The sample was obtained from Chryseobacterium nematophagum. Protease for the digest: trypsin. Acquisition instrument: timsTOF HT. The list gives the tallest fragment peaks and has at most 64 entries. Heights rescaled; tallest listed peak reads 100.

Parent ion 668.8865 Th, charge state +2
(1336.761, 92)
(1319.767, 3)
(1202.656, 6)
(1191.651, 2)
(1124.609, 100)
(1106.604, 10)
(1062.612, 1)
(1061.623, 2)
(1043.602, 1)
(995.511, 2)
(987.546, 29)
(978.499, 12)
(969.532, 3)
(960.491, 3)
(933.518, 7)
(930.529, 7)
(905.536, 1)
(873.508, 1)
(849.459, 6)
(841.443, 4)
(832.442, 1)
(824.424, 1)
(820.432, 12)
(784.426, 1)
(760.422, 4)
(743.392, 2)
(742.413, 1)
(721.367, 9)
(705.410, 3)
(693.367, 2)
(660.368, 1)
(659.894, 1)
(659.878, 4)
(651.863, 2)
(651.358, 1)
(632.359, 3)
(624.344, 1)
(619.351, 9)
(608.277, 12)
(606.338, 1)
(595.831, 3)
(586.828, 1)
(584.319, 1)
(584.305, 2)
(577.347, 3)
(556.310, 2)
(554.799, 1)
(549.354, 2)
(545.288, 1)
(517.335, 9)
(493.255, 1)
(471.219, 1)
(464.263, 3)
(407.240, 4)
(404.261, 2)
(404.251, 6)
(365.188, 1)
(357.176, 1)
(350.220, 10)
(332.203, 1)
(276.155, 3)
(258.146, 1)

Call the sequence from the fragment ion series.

Precursor m/z 668.8865 at 2+ works out to 1335.758 Da neutral mass.

From the C-terminus, the y series, with water plus one proton (19.018) as its origin:
y2 276.155: +257.137 = possibly E + K, or R + T
y3 404.251: +128.096 = K
y4 517.335: +113.084 = L/I
y5 632.359: +115.024 = D
y6 760.422: +128.063 = Q
y7 873.508: +113.086 = L/I
y8 930.529: +57.021 = G
y9 987.546: +57.017 = G
y10 1124.609: +137.063 = H
From the final y ion to the whole peptide (MH+): 212.16 = possibly L/I + V

b ladder, read from the N-terminal end, beginning with a proton (1.007):
b? 350.220: +349.213 = a gap, not read here
b? 407.240: +57.020 = G
b? 464.263: +57.023 = G
b? 577.347: +113.084 = L/I
b? 705.410: +128.063 = Q
b? 820.432: +115.022 = D
b? 933.518: +113.086 = L/I
b? 1061.623: +128.105 = K
Remaining mass between the last b ion and MH+ - H2O: 257.13 = possibly A + W, or E + K, or R + T

The steps fix [gap 212.16]HGGLQDLK[gap 257.137], where a mass stands for residues that they leave open. Mass does not tell L from I, so L stands for either.

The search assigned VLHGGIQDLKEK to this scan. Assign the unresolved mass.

Gap 212.16 -> VL (212.152)
Gap 257.137 -> EK (257.138)
The peptide's calculated mass is 1335.751 Da.

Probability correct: 0.99
Assignments:
mz,ion
276.155,y2
404.251,y3
517.335,y4
632.359,y5
760.422,y6
873.508,y7
930.529,y8
987.546,y9
1124.609,y10
619.351,y11++
350.220,b3
407.240,b4
464.263,b5
577.347,b6
705.410,b7
820.432,b8
933.518,b9
1061.623,b10
595.831,b11++
258.146,y2-H2O
742.413,y6-H2O
743.392,y6-NH3
969.532,y9-H2O
1106.604,y10-H2O
1043.602,b10-H2O
586.828,b11-H2O++
549.354,a6
659.878,precursor-H2O++
660.368,precursor-NH3++
1336.761,precursor
357.176,IQD internal